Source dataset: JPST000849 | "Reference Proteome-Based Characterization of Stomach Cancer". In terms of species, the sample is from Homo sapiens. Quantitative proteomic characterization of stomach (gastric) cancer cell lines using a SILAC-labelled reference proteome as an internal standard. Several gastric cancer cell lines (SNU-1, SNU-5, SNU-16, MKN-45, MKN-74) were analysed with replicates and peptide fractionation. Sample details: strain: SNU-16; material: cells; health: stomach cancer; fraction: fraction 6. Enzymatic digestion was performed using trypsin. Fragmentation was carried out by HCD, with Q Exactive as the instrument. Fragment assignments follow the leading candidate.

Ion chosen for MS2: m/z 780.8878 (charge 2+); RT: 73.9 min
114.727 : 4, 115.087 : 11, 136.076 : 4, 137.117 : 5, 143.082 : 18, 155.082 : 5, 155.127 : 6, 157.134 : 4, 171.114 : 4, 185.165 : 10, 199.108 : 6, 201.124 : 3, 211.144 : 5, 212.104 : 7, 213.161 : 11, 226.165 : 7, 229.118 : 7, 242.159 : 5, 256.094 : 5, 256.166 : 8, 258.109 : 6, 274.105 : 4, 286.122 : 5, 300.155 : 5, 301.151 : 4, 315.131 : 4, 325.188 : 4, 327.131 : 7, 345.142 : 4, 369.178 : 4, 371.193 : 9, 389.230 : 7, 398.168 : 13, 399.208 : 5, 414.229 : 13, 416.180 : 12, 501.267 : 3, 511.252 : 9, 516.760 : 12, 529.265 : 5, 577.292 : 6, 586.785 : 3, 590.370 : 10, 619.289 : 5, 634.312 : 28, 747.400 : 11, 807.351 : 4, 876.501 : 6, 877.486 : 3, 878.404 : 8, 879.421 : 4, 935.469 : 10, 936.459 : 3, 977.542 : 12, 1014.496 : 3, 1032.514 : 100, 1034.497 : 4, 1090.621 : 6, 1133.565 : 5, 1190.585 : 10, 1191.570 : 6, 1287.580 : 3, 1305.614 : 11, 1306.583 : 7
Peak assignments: 115.087: a2, 136.076: imm(Y), 137.117: y1-H2O, 143.082: b2, 155.082: int. PG, 155.127: y1, 171.114: int. IG, 199.108: int. TP, 201.124: int. LD-CO, 226.165: y2, 229.118: int. LD, 256.094: int. DGT-H2O, 256.166: b3, 274.105: int. DGT, 286.122: int. PGM, 300.155: int. ALD, 371.193: b4, 399.208: int. PGMI, 414.229: y4, 501.267: a6, 511.252: b6-H2O, 516.760: y10^2, 529.265: b6, 577.292: y5, 586.785: y12-H2O^2, 619.289: int. PGMIGY, 634.312: y6, 747.400: y7, 935.469: y9, 1032.514: y10, 1133.565: y11, 1190.585: y12, 1305.614: y13
Matches:
#1 AALDGTPGMIGYGMAK[+8.0142] (firm, 99%)
Formula: C61[13C]6H109N15[15N]2O21S2 | Monoisotopic mass: 1559.7567 Da | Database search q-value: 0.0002 | Protein: Dihydropteridine reductase (QDPR, P09417) | Position in protein: 139-154 | Neutral mass: 1559.761 Da | Stretches of unproven order: G8-M9, G13-M14